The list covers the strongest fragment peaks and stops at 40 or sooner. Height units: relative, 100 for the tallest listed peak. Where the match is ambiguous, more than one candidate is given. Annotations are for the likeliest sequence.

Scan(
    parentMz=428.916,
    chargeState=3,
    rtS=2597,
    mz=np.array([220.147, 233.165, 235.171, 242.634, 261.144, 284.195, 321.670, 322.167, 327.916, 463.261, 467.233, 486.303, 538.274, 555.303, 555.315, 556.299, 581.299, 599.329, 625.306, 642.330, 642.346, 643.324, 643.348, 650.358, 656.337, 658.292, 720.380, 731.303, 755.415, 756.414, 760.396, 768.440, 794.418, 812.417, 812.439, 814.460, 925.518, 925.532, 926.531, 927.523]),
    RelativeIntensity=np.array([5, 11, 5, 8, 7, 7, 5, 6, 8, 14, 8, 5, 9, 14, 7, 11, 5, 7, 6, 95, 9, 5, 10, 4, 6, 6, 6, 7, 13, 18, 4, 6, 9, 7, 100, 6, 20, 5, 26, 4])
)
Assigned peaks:
242.634 y4++
555.303 y5
642.330 y6
321.670 y6++
755.415 y7
812.439 y8
925.518 y9
463.261 y9++
467.233 y4-NH3
538.274 y5-NH3
625.306 y6-NH3
794.418 y8-H2O
233.165 a2
284.195 int(IGL)
Call: IFVIGLSAAHTR (secure, 99%)
PTMs: none; Formula: C59H97N17O15; Matched intensity: 62%; Cleavages seen: 6 of 11; From protein: Response regulator (NEF87_001210, A0ABY6HN35); Position in protein: 83-94; Order not fixed by the main ion series: I1-V3, A9-R12

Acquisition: Material from Candidatus Lokiarchaeum ossiferum was analysed. Recorded for this sample: material: formaldehyde-crosslinked cell lysate; treatment: anti-Lokiactin antibody pull-down; extract: immunoprecipitation, on-bead digest. Proteolytic enzyme: trypsin. The instrument used was timsTOF HT.